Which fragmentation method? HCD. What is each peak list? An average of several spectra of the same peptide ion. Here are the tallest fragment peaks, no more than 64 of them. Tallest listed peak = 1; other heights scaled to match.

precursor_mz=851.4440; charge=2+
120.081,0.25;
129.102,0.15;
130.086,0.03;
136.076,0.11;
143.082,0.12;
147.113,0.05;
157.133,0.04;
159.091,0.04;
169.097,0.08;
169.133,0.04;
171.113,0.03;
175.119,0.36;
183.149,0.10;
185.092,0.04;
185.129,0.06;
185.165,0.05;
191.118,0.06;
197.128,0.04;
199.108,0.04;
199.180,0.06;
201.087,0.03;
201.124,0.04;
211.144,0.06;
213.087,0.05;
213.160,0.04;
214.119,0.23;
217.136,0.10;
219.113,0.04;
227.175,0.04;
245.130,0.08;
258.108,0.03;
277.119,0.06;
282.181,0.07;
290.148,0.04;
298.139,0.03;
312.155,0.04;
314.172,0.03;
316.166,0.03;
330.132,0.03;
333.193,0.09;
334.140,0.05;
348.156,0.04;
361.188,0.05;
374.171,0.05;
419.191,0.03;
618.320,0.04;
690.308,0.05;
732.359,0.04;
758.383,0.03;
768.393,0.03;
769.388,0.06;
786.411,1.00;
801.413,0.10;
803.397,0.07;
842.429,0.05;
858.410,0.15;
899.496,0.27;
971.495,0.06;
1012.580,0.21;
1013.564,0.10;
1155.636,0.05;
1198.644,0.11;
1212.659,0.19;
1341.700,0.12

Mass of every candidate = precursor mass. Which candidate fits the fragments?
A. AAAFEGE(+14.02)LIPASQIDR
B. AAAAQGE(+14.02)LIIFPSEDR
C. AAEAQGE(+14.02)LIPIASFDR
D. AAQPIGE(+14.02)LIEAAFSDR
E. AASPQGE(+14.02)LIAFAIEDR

Choice A, AAAFEGE(+14.02)LIPASQIDR.

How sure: near certain
Peak assignments: 120.081 (immonium F); 143.082 (b2); 169.097 (int PA); 175.119 (y1); 183.149 (int IP-CO); 191.118 (int AF-CO); 199.180 (int LI-CO); 201.087 (int GE(+14.02)); 211.144 (int IP); 214.119 (b3); 219.113 (int AF); 227.175 (int LI); 277.119 (int FE); 282.181 (int IPA); 290.148 (y2); 314.172 (int GE(+14.02)L); 330.132 (int EGE(+14.02)); 333.193 (a4); 334.140 (int FEG); 348.156 (int AFE); 361.188 (b4); 419.191 (int AAFE); 618.320 (y5); 690.308 (b7); 769.388 (y7-NH3); 786.411 (y7); 803.397 (b8); 899.496 (y8); 1012.580 (y9); 1155.636 (y10); 1212.659 (y11); 1341.700 (y12)